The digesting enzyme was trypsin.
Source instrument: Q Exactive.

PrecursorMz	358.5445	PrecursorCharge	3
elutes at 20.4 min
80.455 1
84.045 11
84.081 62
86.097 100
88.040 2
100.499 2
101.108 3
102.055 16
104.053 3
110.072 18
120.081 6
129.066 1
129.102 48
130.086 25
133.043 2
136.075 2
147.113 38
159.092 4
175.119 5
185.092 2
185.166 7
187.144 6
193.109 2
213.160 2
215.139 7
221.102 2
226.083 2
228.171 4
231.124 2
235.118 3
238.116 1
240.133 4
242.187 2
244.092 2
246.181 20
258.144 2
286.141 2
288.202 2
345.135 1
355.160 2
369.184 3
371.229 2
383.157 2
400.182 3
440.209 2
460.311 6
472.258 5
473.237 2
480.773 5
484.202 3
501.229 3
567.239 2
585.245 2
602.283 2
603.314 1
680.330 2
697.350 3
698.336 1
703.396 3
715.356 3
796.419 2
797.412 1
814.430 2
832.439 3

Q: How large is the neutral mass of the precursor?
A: By the relation M = (m/z − 1.00728) × 3, M is 1072.612 Da.

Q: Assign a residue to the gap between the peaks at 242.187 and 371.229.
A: Gap of 129.042 observed, consistent with residue mass 129.043 for glutamate (E).

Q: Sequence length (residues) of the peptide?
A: 9 amino acid residues.

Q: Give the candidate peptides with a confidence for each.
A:
1) IKENETLVK 99%

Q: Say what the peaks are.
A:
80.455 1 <unassigned>
84.045 11 <Imm-E-H2O>
84.081 62 <Imm-K-NH3>
86.097 100 <Imm-L/I>
88.040 2 <unassigned>
100.499 2 <unassigned>
101.108 3 <Imm-K>
102.055 16 <Imm-E>
104.053 3 <unassigned>
110.072 18 <unassigned>
120.081 6 <unassigned>
129.066 1 <unassigned>
129.102 48 <y1-H2O>
130.086 25 <y1-NH3>
133.043 2 <unassigned>
136.075 2 <unassigned>
147.113 38 <y1>
159.092 4 <unassigned>
175.119 5 <unassigned>
185.092 2 <unassigned>
185.166 7 <int. LV-CO>
187.144 6 <int. TL-CO>
193.109 2 <unassigned>
213.160 2 <int. LV>
215.139 7 <int. TL>
221.102 2 <unassigned>
226.083 2 <int. EN-H2O>
228.171 4 <y2-H2O>
231.124 2 <unassigned>
235.118 3 <unassigned>
238.116 1 <unassigned>
240.133 4 <int. KE-H2O>
242.187 2 <b2>
244.092 2 <int. EN>
246.181 20 <y2>
258.144 2 <int. KE>
286.141 2 <unassigned>
288.202 2 <unassigned>
345.135 1 <unassigned>
355.160 2 <unassigned>
369.184 3 <unassigned>
371.229 2 <b3>
383.157 2 <unassigned>
400.182 3 <unassigned>
440.209 2 <unassigned>
460.311 6 <y4>
472.258 5 <y8-NH3++>
473.237 2 <unassigned>
480.773 5 <y8++>
484.202 3 <unassigned>
501.229 3 <int. KENE>
567.239 2 <unassigned>
585.245 2 <unassigned>
602.283 2 <unassigned>
603.314 1 <unassigned>
680.330 2 <unassigned>
697.350 3 <b6-H2O>
698.336 1 <b6-NH3>
703.396 3 <y6>
715.356 3 <b6>
796.419 2 <unassigned>
797.412 1 <unassigned>
814.430 2 <y7-H2O>
832.439 3 <y7>

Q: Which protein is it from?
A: phosphoglycerate mutase (2,3-diphosphoglycerate-independent) (M513_06994, A0A085M4K3), residues 92 to 100; the same sequence is also encoded elsewhere (other genes: 1).

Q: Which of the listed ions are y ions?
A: y1, y2, y4, y6, y7 and y8.

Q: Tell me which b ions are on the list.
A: b2, b3 and b6.